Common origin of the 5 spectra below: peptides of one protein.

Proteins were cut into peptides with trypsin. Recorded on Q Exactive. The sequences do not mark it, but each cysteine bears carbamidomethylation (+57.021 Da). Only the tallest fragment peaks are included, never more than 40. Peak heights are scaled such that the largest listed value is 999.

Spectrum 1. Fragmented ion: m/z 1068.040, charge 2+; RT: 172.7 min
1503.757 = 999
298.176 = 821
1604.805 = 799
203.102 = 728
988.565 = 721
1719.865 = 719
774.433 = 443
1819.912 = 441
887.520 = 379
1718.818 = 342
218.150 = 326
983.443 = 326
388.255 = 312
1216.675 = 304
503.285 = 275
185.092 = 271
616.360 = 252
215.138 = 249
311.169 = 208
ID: TTITNTGDDDLTLSALDGLAK - secure, 99%
Peaks accounted for: 1503.757 = y15; 298.176 = b3-H2O; 1604.805 = y16; 203.102 = b2; 988.565 = y10; 774.433 = y8; 1819.912 = y18; 887.520 = y9; 218.150 = y2; 388.255 = y4; 1216.675 = y12; 503.285 = y5; 185.092 = b2-H2O; 616.360 = y6; 215.138 = internal TI

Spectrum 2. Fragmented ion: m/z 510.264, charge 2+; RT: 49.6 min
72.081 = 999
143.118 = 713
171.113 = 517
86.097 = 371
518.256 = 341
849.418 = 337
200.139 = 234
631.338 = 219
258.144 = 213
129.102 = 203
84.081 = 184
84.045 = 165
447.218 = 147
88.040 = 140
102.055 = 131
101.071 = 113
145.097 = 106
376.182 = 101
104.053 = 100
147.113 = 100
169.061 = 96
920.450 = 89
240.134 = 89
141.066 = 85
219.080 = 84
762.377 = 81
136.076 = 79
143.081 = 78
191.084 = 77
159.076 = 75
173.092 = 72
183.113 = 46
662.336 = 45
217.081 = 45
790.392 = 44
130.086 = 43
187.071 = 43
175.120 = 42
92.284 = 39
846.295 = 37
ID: VASMIAANDK - secure, 99%
Peaks accounted for: 72.081 = V immonium; 143.118 = a2; 171.113 = b2; 86.097 = L/I immonium; 518.256 = y5; 849.418 = y8; 631.338 = y6; 258.144 = b3; 129.102 = y1-H2O; 84.081 = K-NH3 immonium; 447.218 = y4; 88.040 = D immonium; 376.182 = y3; 104.053 = M immonium; 147.113 = y1; 920.450 = y9; 240.134 = b3-H2O; 141.066 = internal AS-H2O; 219.080 = internal SM; 762.377 = y7; 143.081 = internal AA; 191.084 = internal SM-CO; 159.076 = internal AS; 130.086 = y1-NH3

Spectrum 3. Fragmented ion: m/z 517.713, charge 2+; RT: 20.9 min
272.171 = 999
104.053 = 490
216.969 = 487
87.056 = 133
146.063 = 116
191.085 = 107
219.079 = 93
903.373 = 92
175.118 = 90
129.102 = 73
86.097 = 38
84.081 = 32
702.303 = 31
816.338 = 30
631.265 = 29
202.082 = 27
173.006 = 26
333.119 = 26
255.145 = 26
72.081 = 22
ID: MSNADEDPR - secure, 99%
Peaks accounted for: 272.171 = y2; 104.053 = M immonium; 87.056 = N immonium; 191.085 = a2; 219.079 = b2; 903.373 = y8; 175.118 = y1; 702.303 = y6; 816.338 = y7; 631.265 = y5; 202.082 = internal SN; 333.119 = b3; 255.145 = y2-NH3

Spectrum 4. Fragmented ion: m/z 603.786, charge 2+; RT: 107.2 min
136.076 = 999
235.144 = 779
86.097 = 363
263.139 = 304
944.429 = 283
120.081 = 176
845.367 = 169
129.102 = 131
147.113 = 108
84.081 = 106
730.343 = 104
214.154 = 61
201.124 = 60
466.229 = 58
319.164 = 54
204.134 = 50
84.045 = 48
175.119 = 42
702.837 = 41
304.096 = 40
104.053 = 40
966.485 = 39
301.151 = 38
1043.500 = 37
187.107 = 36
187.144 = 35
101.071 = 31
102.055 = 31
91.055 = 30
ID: YVVDYTFDGK - secure, 99%
Peaks accounted for: 136.076 = Y immonium; 235.144 = a2; 263.139 = b2; 944.429 = y8; 120.081 = F immonium; 845.367 = y7; 129.102 = y1-H2O; 147.113 = y1; 84.081 = K-NH3 immonium; 730.343 = y6; 466.229 = y4; 319.164 = y3; 204.134 = y2; 301.151 = y3-H2O; 1043.500 = y9; 187.107 = y2-NH3

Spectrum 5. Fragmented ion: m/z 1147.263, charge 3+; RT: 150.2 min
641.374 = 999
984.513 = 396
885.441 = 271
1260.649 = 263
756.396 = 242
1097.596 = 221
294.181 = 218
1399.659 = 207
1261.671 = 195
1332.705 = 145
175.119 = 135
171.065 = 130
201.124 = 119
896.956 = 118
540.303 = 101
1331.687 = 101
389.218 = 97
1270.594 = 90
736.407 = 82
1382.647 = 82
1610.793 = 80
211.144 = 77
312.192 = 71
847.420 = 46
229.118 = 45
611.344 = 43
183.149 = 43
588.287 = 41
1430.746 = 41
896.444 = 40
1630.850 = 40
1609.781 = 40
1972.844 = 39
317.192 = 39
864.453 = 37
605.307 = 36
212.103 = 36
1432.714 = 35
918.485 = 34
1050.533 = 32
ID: QFLSFIQADGYEPLTVEAVAYLVEDPNLAAR - probable, 90%
Peaks accounted for: 641.374 = y6; 984.513 = y9; 885.441 = y8; 1260.649 = y11; 756.396 = y7; 1097.596 = y10; 294.181 = internal PLT-H2O; 1399.659 = b12; 175.119 = y1; 201.124 = internal LS; 540.303 = y10-H2O²⁺; 1331.687 = y12; 389.218 = b3; 1270.594 = b11; 736.407 = b6; 1382.647 = b12-NH3; 211.144 = internal PL; 312.192 = internal PLT; 847.420 = b7-NH3; 229.118 = internal VE; 611.344 = internal PLTVEA; 183.149 = internal PL-CO; 1430.746 = y13; 1630.850 = y15; 1609.781 = b14; 317.192 = y3; 864.453 = b7; 605.307 = b5-H2O; 212.103 = internal PN; 918.485 = b8-NH3; 1050.533 = b9

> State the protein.
Uncharacterized protein (THAPSDRAFT_22483, B8C0M3, Thalassiosira pseudonana).

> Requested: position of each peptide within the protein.
TTITNTGDDDLTLSALDGLAK (387-407), MSNADEDPR (620-628), QFLSFIQADGYEPLTVEAVAYLVEDPNLAAR (687-717), VASMIAANDK (718-727), YVVDYTFDGK (832-841).

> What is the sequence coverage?
81 of 1373 amino acid residues (6%).